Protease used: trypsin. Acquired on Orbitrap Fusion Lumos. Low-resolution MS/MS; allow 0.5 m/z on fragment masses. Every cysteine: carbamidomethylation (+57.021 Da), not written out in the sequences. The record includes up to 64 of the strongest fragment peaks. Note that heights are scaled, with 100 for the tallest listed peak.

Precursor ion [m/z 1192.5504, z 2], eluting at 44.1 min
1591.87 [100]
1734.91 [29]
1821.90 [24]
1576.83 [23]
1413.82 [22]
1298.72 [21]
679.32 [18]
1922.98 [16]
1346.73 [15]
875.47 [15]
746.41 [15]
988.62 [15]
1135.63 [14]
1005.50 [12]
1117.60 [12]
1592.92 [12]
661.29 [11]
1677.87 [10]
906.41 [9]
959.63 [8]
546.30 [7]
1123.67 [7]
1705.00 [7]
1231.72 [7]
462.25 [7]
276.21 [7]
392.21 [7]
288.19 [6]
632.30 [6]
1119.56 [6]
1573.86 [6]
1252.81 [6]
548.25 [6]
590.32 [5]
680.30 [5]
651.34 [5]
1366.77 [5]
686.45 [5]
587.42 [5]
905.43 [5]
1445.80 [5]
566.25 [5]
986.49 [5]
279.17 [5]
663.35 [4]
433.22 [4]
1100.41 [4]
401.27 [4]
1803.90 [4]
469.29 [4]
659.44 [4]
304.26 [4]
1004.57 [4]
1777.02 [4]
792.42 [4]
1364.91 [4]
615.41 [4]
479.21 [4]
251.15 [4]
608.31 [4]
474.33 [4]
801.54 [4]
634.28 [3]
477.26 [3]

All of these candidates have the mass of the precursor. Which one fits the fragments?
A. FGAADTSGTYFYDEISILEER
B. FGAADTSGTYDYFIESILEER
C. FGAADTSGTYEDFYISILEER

B
Matched fragment ions of the b and y series: 15 for A, 17 for B and 14 for C.

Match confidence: firm, 99%
Annotation: 304.26 (y2), 433.22 (y3), 546.30 (y4), 659.44 (y5), 746.41 (y6), 875.47 (y7), 988.62 (y8), 1135.63 (y9), 1298.72 (y10), 1413.82 (y11), 1576.83 (y12), 1677.87 (y13), 1734.91 (y14), 1821.90 (y15), 1922.98 (y16), 276.21 (b3), 462.25 (b5), 1117.60 (y9-H2O), 1803.90 (y15-H2O), 632.30 (b7-H2O), 679.32 (a8)